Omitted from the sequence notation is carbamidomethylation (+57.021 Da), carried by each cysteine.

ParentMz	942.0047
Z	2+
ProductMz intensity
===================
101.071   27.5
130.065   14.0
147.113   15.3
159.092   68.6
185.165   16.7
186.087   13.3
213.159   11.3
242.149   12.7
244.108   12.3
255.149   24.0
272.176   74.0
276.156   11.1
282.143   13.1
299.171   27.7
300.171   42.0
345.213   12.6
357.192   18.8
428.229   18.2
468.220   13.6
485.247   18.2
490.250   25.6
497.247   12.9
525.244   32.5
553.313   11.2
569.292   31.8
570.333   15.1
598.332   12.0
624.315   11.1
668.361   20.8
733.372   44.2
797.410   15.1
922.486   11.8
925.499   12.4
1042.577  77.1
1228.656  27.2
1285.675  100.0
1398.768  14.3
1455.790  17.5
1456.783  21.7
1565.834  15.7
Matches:
1. WLQGLGWVPIGSVDVEK (0.50)
2. WLQGIGWVPIGSVDVEK (0.50)
The sequence fits with Ile and with Leu.
Neutral mass: 1881.995 Da
What each peak is (first sequence): [(101.071, "immonium Q"), (147.113, "y1"), (159.092, "immonium W"), (186.087, "int QG"), (242.149, "int LQ"), (244.108, "int GW"), (272.176, "a2"), (276.156, "y2"), (299.171, "int LQG"), (300.171, "b2"), (357.192, "int LGW"), (428.229, "b3"), (468.220, "b4-NH3"), (485.247, "b4"), (490.250, "y4"), (569.292, "int PIGSVD"), (598.332, "b5"), (733.372, "y7"), (922.486, "b8-H2O"), (925.499, "y9-H2O"), (1042.577, "y10"), (1228.656, "y11"), (1285.675, "y12"), (1398.768, "y13"), (1455.790, "y14"), (1456.783, "y14 13C"), (1565.834, "y15-H2O")]

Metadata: The material is from Danio rerio. The sample: material: larval heads. Proteolysis: trypsin. MS instrument: Q Exactive. Processing: isotope clusters collapsed and converted to charge 1; other peaks left as measured.